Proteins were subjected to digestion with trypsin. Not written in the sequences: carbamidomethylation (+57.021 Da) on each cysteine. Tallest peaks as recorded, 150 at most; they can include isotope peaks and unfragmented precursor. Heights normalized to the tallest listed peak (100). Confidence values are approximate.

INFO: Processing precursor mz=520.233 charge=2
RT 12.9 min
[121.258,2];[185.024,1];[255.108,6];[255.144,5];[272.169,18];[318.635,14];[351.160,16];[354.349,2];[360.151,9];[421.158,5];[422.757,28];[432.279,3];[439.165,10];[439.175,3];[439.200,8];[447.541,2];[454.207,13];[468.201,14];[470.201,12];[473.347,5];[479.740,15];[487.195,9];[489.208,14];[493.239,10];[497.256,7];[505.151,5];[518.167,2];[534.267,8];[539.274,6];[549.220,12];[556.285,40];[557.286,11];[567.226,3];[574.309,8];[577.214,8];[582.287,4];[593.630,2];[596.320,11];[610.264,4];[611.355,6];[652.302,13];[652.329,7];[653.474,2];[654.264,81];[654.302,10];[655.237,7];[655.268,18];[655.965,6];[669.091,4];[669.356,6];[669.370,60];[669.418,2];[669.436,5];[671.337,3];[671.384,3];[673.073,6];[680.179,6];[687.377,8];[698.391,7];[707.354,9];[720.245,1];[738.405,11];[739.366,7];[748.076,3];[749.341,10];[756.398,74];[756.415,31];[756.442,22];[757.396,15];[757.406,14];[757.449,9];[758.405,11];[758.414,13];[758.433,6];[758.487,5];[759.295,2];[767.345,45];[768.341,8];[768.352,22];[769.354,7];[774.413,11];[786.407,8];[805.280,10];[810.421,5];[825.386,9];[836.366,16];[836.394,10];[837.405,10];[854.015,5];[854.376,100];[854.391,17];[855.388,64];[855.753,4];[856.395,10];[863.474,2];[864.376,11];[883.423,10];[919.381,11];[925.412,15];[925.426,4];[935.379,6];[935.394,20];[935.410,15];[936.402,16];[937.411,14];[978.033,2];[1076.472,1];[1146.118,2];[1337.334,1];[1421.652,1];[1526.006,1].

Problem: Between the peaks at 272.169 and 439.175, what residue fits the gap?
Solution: The gap is 167.006, which matches serine (S) with phosphorylation, residue mass 166.998.

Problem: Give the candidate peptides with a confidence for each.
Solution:
- NASLSQS[Phospho]PR (99%)

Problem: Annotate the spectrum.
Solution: 272.169 y2; 439.175 y3; 567.226 y4; 654.264 y5; 767.345 y6; 854.376 y7; 925.412 y8; 255.144 y2-NH3; 421.158 y3-H2O; 549.220 y4-H2O; 556.285 y5-H3PO4; 669.370 y6-H3PO4; 749.341 y6-H2O; 756.398 y7-H3PO4; 836.366 y7-H2O; 454.207 y8-H2O^2+; 255.108 b3-H2O; 557.286 y5-H3PO4 isotope; 655.268 y5 isotope; 757.396 y7-H3PO4 isotope; 758.405 y7-H3PO4 2nd isotope; 768.352 y6 isotope; 769.354 y6 2nd isotope

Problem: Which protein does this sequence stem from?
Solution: WD repeat-containing protein 91 (WDR91, A4D1P6), residues 250 to 258.

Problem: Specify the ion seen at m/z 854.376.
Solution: The annotation at m/z 854.376 is y7, which stands for the last 7 residues (SLSQSPR), charge 1+.